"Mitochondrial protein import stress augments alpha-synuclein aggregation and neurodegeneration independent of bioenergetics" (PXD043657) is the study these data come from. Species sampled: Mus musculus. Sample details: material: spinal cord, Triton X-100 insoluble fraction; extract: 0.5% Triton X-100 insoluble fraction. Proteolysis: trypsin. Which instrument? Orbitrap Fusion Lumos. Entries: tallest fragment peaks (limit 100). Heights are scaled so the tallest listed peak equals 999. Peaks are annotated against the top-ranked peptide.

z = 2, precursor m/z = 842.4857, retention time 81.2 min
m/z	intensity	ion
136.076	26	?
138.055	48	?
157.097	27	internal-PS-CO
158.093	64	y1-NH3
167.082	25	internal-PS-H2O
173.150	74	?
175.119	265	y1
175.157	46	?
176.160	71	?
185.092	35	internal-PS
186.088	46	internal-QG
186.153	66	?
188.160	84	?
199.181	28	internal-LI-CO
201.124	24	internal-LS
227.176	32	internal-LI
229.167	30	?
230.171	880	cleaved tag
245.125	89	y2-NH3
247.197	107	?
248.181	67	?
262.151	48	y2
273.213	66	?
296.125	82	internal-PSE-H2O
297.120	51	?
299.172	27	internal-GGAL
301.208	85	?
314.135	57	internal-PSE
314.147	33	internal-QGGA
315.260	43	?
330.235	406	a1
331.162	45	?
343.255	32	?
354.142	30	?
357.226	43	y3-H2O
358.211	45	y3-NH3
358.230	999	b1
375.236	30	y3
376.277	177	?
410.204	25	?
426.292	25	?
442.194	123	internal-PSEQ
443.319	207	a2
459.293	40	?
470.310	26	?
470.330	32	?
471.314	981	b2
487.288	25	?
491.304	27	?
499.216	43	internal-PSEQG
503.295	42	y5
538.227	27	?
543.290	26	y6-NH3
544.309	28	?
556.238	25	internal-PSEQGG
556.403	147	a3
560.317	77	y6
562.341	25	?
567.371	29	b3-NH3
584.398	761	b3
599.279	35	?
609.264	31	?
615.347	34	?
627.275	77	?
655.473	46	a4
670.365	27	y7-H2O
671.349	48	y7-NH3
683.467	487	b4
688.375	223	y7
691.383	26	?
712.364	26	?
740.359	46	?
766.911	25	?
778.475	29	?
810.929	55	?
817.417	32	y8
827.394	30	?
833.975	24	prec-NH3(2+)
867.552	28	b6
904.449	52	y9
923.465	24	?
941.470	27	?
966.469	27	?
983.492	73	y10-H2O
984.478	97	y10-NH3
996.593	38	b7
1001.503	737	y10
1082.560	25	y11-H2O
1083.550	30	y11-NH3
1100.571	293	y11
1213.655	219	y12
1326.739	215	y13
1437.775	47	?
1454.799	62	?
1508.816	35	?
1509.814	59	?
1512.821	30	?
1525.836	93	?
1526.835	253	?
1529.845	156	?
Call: [TMT6plex]-QLIVPSEQGGALSR [very high, 99%]
Monoisotopic mass: 1682.9518 Da
Bonds covered: 12 of 13
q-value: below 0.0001
Protein match: AP-3 complex subunit beta-2 (Ap3b2, Q9JME5)
Protein positions: 584-597
Organism: Mus musculus
Order taken from the database: G10-A11